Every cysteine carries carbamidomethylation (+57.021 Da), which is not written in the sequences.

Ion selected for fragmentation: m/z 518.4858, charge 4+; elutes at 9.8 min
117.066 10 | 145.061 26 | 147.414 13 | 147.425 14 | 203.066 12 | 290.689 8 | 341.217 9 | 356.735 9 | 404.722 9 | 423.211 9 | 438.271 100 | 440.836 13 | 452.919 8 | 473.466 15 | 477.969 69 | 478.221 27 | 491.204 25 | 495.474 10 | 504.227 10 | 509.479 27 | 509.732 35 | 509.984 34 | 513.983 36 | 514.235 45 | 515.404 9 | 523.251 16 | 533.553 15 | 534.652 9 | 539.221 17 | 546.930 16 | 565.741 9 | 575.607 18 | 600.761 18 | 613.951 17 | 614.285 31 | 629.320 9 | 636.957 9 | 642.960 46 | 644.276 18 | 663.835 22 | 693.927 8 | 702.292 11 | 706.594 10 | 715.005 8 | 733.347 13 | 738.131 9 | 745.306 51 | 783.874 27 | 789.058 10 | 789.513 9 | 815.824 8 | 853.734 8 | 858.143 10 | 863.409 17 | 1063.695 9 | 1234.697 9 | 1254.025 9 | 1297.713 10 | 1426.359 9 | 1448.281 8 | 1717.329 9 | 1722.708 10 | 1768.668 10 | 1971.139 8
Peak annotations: 341.22 y3 +PPK, 438.27 y4 +P, 733.35 y13++, 783.87 y14++ +T, 575.61 y16+++ +SA, 613.95 y17+++ +D, 642.96 y18+++ +S, 504.23 y19++++ +S, 145.06 b2 +GS, 117.07 a2, 513.98 precursor-H2O++++, 514.24 precursor-NH3++++, 614.29 y17+++ isotope
Suggested sequence: GSSDSATSQEHSESKDPPPK
ID confidence: strong, 90%
Modified residues: none
Precursor mass error: +0.2 ppm
Cleavages seen: 8 of 19

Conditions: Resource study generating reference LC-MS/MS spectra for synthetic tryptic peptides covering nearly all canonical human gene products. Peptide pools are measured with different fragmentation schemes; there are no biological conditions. Sample conditions: run type: standard. Peptide fragmentation: HCD. Sample: chemically synthesised peptides.